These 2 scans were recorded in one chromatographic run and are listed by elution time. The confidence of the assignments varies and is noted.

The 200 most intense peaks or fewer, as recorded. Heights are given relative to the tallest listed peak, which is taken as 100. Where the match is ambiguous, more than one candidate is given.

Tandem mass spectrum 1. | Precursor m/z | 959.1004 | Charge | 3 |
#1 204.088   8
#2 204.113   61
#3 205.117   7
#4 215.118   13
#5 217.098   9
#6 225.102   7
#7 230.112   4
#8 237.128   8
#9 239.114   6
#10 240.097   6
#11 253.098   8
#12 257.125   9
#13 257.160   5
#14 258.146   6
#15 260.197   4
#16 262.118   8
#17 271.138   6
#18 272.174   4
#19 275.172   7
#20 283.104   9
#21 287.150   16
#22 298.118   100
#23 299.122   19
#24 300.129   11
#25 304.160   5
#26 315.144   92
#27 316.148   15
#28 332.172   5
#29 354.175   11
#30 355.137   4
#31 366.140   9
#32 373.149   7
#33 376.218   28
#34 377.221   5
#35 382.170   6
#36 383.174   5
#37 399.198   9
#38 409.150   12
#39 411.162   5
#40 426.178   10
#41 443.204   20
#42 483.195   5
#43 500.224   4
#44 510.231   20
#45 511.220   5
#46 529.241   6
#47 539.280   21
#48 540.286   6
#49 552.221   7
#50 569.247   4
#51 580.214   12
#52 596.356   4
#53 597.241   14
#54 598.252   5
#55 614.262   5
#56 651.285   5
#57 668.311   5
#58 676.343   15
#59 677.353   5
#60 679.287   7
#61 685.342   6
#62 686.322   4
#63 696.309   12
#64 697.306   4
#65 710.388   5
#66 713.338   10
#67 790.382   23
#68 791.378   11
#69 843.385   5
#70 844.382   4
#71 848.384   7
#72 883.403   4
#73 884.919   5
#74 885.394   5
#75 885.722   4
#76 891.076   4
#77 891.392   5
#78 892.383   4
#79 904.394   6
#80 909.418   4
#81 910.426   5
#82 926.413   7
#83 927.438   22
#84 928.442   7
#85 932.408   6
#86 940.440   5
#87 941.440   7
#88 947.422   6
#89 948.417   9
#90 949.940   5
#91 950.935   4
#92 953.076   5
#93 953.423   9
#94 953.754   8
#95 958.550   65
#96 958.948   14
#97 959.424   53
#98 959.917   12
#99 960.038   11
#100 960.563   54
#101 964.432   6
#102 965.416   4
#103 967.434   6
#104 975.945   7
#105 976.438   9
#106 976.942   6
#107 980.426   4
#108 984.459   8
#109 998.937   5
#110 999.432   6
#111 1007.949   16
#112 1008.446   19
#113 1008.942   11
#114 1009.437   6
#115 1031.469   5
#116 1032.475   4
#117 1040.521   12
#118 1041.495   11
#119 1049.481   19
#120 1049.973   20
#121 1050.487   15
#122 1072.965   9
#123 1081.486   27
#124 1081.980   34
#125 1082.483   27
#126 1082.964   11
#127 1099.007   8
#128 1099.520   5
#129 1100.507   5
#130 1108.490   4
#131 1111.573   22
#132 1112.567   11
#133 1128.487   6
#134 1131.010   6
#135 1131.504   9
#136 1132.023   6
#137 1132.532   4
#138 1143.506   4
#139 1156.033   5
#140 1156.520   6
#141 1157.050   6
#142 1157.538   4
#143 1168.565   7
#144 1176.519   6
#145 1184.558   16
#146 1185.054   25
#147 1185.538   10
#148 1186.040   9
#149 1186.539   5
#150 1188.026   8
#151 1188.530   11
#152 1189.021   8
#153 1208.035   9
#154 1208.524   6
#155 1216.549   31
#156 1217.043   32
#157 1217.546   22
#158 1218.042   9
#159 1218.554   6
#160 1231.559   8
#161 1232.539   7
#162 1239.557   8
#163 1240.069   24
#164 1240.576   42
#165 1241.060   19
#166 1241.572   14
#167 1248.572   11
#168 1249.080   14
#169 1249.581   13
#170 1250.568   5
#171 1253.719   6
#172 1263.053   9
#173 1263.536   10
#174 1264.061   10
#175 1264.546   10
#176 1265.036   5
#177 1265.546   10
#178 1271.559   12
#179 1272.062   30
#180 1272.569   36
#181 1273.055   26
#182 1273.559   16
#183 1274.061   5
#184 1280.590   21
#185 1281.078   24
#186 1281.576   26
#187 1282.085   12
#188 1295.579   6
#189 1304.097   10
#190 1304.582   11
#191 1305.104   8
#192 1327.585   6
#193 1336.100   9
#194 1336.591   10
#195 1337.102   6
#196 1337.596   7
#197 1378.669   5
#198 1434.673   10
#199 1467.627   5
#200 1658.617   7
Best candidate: WQEGNVFSC(+57.02)SVM(+15.99)H(+57.02)EALHNHYTQK - outside chance; WQEGNVFSC(+57.02)SVM(+15.99)HE(+57.02)ALHNHYTQK - outside chance
The site of the modification is ambiguous.
Annotation, taking the likeliest candidate: 275.172: y2, 376.218: y3, 539.280: y4, 676.343: y5, 790.382: y6, 927.438: y7, 1040.521: y8, 1111.573: y9, 1434.673: y11, 964.432: y15^2, 1007.949: y16^2, 1081.486: y17^2, 1131.010: y18^2, 1188.026: y19^2, 1216.549: y20^2, 315.144: b2, 948.417: b8, 257.160: y2-H2O, 258.146: y2-NH3, 909.418: y7-H2O, 910.426: y7-NH3, 975.945: y16-CH4SO^2, 998.937: y16-H2O^2, 1049.481: y17-CH4SO^2, 1072.965: y17-NH3^2, 1099.007: y18-CH4SO^2, 1156.033: y19-CH4SO^2, 1208.035: y20-NH3^2, 1272.062: y21-H2O^2, 1336.100: y22-H2O^2, 298.118: b2-NH3, 426.178: b3-H2O, 483.195: b4-H2O, 597.241: b5-H2O, 696.309: b6-H2O, 843.385: b7-H2O, 287.150: a2, 953.076: precursor-H2O^3, 953.423: precursor-NH3^3, 230.112: int(TQ), 271.138: int(GNV), 299.122: b2-NH3 13C, 316.148: b2 13C, 377.221: y3 13C, 540.286: y4 13C, 697.306: b6-H2O 13C, 791.378: y6 13C, 844.382: b7-H2O 13C, 928.442: y7 13C, 953.754: precursor-NH3^3 13C, 976.438: y16-CH4SO^2 13C, 976.942: y16-CH4SO^2 13C2, 999.432: y16-H2O^2 13C, 1008.446: y16^2 13C, 1008.942: y16^2 13C2, 1009.437: y16^2 13C3, 1049.973: y17-CH4SO^2 13C, 1081.980: y17^2 13C, 1082.483: y17^2 13C2, 1112.567: y9 13C, 1131.504: y18^2 13C, 1188.530: y19^2 13C, 1189.021: y19^2 13C2, 1217.043: y20^2 13C, 1217.546: y20^2 13C2, 1218.042: y20^2 13C3, 1272.569: y21-H2O^2 13C, 1336.591: y22-H2O^2 13C, 1337.102: y22-H2O^2 13C2, 1337.596: y22-H2O^2 13C3

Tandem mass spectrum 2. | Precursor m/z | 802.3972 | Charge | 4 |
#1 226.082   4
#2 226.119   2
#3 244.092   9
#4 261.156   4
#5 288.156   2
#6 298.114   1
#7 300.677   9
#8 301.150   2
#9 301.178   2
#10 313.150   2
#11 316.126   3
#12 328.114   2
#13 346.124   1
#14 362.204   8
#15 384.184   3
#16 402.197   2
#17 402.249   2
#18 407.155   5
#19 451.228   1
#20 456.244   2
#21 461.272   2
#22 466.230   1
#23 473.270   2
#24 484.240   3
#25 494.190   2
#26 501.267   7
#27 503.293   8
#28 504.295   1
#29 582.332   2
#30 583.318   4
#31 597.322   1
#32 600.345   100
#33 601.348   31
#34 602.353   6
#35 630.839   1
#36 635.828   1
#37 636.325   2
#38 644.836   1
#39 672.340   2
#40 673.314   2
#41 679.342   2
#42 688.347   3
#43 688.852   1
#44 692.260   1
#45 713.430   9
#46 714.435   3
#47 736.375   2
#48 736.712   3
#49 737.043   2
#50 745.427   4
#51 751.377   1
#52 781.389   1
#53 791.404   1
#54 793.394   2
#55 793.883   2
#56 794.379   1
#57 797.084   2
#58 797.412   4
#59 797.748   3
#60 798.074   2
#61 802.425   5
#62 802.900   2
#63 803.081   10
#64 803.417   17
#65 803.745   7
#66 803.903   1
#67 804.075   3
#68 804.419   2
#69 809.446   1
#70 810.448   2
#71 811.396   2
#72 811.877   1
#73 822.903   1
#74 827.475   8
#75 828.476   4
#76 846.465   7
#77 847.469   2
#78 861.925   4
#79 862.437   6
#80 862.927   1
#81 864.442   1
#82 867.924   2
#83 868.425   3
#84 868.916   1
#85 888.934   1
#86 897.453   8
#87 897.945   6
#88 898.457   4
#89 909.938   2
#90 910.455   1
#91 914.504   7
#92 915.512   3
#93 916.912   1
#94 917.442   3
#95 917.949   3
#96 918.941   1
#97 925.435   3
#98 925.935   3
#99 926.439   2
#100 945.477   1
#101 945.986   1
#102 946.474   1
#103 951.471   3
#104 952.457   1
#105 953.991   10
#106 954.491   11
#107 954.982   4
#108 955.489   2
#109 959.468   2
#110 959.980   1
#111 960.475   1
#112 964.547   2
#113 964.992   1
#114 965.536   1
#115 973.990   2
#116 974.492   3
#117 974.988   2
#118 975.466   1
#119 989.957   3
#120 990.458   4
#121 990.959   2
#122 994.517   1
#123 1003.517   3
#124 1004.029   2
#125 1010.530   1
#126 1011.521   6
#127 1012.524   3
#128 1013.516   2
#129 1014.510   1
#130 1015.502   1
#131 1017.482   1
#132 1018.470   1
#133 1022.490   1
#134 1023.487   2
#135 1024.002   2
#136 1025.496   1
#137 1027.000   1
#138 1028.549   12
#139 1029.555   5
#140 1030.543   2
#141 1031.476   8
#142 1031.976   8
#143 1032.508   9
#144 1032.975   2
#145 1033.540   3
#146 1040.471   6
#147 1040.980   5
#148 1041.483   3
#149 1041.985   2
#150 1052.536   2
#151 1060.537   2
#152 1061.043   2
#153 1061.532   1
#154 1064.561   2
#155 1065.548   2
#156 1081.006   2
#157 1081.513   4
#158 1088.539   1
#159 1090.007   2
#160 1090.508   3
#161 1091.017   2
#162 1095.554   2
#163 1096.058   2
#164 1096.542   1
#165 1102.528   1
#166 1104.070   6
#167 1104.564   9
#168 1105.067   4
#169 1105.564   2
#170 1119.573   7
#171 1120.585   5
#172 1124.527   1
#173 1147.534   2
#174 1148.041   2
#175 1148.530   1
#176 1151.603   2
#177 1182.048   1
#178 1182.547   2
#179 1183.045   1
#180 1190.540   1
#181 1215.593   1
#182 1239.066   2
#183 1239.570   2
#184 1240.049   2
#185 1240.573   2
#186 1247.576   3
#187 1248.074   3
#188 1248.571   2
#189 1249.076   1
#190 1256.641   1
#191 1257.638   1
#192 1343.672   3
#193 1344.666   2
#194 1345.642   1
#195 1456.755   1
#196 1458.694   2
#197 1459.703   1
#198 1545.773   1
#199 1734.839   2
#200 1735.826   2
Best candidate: NEYSSELEKHQLYIDETVNSNIPTNLR - secure
Modified residues: none
Precursor error: +2.2 ppm
From protein: Fibrinogen beta chain (FGB, P02675)
Annotation: 402.249: y3, 503.293: y4, 600.345: y5, 300.677: y5^2, 713.430: y6, 827.475: y7, 914.504: y8, 1028.549: y9, 244.092: b2, 407.155: b3, 494.190: b4, 673.314: b11^2, 1458.694: b12, 1734.839: b14, 867.924: b14^2, 925.435: b15^2, 989.957: b16^2, 1040.471: b17^2, 1090.007: b18^2, 1190.540: b20^2, 1247.576: b21^2, 582.332: y5-H2O, 583.318: y5-NH3, 810.448: y7-NH3, 1010.530: y9-H2O, 1011.521: y9-NH3, 1119.573: y19-NH3^2, 226.082: b2-H2O, 692.260: b6-H2O, 916.912: b15-NH3^2, 1031.476: b17-H2O^2, 1081.006: b18-H2O^2, 1081.513: b18-NH3^2, 1182.048: b20-NH3^2, 1239.066: b21-NH3^2, 298.114: int(NSN-H2O), 301.150: int(VNS), 313.150: int(PTN), 316.126: int(NSN), 328.114: int(DET-H2O), 346.124: int(DET), 402.197: int(TVNS), 301.178: y5^2 13C, 504.295: y4 13C, 601.348: y5 13C, 602.353: y5 13C2, 714.435: y6 13C, 828.476: y7 13C, 868.425: b14^2 13C, 915.512: y8 13C, 925.935: b15^2 13C, 926.439: b15^2 13C2, 990.458: b16^2 13C, 990.959: b16^2 13C2, 1012.524: y9-NH3 13C, 1029.555: y9 13C, 1031.976: b17-H2O^2 13C, 1040.980: b17^2 13C, 1041.483: b17^2 13C2, 1041.985: b17^2 13C3, 1090.508: b18^2 13C, 1091.017: b18^2 13C2, 1182.547: b20-NH3^2 13C, 1183.045: b20-NH3^2 13C2, 1239.570: b21-NH3^2 13C, 1248.074: b21^2 13C, 1248.571: b21^2 13C2, 1249.076: b21^2 13C3, 1459.703: b12 13C

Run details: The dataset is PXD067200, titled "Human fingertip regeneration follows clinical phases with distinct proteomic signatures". The material is from Homo sapiens. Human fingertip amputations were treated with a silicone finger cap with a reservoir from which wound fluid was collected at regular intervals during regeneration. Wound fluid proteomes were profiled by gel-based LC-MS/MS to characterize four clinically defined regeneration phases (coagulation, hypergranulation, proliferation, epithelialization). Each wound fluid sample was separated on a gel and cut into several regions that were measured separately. Recorded for this sample: material: wound fluid; clinical group: fingertip amputation wound; treatment: silicone finger cap. The proteins were cleaved with trypsin. Mass spectrometer used: Q Exactive HF.